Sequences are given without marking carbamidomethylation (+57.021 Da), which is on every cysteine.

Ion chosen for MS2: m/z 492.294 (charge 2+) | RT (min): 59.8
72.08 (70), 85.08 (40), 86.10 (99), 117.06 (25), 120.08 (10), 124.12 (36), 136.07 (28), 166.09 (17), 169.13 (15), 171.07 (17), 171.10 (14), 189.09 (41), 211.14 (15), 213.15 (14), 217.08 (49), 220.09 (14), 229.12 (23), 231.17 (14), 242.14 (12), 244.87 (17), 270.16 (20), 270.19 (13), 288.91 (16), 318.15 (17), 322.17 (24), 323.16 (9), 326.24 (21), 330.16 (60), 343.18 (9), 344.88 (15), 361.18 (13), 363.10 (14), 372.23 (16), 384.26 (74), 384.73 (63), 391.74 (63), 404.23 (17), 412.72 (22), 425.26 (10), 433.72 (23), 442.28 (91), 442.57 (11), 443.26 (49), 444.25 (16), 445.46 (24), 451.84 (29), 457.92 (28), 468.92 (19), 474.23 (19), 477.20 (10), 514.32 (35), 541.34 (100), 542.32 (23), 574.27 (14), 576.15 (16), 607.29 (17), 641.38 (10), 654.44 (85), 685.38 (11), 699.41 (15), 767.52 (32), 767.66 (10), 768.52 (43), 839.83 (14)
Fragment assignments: 442.28 is y4, 541.34 is y5 +V, 654.44 is y6 +I, 767.52 is y7 +I, 384.26 is y7(2+), 217.08 is b2 +SE, 330.16 is b3 +I, 542.32 is b5 +IV, 425.26 is y4-NH3, 189.09 is a2, 72.08 is imm. V, 86.10 is imm. L/I
Peptide candidates:
- SEIIVPLGR, 0.90
Modified residues: none | Monoisotopic mass: 982.5811 Da | Intensity explained: 40% | Bond coverage: 4 of 8 | Protein match: histidine kinase (oye2, I3R4V4) | Position in protein: 786-794 | Precursor neutral mass: 982.573 Da

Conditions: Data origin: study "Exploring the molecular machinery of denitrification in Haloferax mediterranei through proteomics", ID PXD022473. Sample organism: Haloferax mediterranei ATCC 33500. Experimental condition: strain: R-4 (ATCC 33500); material: membrane fraction (detergent micelles); genotype: wild type; treatment: anaerobic with 50 mM nitrate (denitrifying); time: 6 days anaerobic incubation; medium: 20% salt water with 0.5% yeast extract; extract: Triton X-100 solubilised membrane proteins; method: reversed-phase peptide LC, positive ESI QTOF, Auto MS/MS. Proteins were proteolysed with trypsin. Method used for fragmentation: CID.